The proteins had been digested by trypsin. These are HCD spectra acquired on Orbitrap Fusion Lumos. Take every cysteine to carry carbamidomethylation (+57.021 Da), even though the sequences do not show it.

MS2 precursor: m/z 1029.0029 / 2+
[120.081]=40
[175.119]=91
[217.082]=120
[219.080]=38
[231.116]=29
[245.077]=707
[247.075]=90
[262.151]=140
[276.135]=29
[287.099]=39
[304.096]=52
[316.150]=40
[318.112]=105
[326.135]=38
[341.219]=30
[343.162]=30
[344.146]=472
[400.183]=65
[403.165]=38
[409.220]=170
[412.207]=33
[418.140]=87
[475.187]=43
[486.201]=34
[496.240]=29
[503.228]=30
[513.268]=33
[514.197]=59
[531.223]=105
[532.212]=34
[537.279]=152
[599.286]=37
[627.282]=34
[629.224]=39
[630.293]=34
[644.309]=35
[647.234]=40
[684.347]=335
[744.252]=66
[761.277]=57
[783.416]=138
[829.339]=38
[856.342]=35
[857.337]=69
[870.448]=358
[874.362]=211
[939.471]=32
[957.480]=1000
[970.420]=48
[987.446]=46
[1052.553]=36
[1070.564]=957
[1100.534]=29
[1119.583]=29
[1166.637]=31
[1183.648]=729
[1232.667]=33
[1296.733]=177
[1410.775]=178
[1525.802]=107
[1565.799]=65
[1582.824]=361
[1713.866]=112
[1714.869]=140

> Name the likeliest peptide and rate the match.
1. DEVMGDNLLLSSVFQFSR (secure, 99%)

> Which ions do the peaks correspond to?
F immonium = 120.081, y1+ = 175.119, a2+ = 217.082, VM internal = 231.116, b2+ = 245.077, y2+ = 262.151, FQ internal = 276.135, GDN internal = 287.099, MGD internal = 304.096, a3+ = 316.150, b3-H2O+ = 326.135, NLL internal = 341.219, DNL internal = 343.162, b3+ = 344.146, GDNL internal = 400.183, VMGD internal = 403.165, y3+ = 409.220, MGDN internal = 418.140, b4+ = 475.187, b5-H2O+ = 514.197, b5+ = 532.212, y4+ = 537.279, b6-H2O+ = 629.224, b6+ = 647.234, y5+ = 684.347, b7-NH3+ = 744.252, b7+ = 761.277, y6+ = 783.416, b8-NH3+ = 857.337, y7+ = 870.448, b8+ = 874.362, y8-H2O+ = 939.471, y8+ = 957.480, b9-NH3+ = 970.420, b9+ = 987.446, y9-H2O+ = 1052.553, y9+ = 1070.564, b10+ = 1100.534, y10+ = 1183.648, y11+ = 1296.733, y12+ = 1410.775, y13+ = 1525.802, y14-NH3+ = 1565.799, y14+ = 1582.824, y15+ = 1713.866, y15+ isotope = 1714.869

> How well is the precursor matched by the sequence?
Using the theoretical m/z of 1029.0040, one obtains an error of -1.1 ppm.